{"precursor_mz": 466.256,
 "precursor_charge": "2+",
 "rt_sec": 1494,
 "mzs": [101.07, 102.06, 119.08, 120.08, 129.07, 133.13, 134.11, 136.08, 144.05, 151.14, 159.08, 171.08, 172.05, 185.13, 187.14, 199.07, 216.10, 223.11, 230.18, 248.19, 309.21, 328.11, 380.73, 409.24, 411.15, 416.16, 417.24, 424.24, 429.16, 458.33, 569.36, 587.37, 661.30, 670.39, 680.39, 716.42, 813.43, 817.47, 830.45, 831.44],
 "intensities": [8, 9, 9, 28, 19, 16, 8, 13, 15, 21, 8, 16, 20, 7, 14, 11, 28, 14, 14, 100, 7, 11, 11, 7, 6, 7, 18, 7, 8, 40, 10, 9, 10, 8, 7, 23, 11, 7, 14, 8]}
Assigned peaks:
151.14,y1
248.19,y2
458.33,y4
587.37,y5
716.42,y6
830.45,y7
216.10,b2
133.13,y1-H2O
134.11,y1-NH3
230.18,y2-H2O
569.36,y5-H2O
813.43,y7-NH3
199.07,b2-NH3
328.11,b3-NH3
102.06,Imm-E
Proposed sequence: TNEEPLPK[+4.0251]
Match confidence: 99%
Elemental formula: C40H62[2H]4N10O15; Theoretical neutral mass: 930.4960 Da; Explained intensity: 54%; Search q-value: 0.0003; From protein: Pre-mRNA-splicing regulator WTAP (WTAP, Q15007); Protein's organism: Homo sapiens; Precursor neutral mass: 930.497 Da; Residues the ladder does not order: P5-L6

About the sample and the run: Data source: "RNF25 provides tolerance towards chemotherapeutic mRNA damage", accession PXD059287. The sample material stems from Homo sapiens. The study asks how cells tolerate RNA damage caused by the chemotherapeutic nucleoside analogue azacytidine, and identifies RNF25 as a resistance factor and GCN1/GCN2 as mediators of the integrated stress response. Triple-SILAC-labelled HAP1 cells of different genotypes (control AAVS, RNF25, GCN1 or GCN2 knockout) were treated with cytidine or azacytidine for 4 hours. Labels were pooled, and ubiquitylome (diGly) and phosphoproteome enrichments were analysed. Peptides were produced with trypsin as the protease. Recorded with HCD fragmentation (instrument: Q Exactive Plus).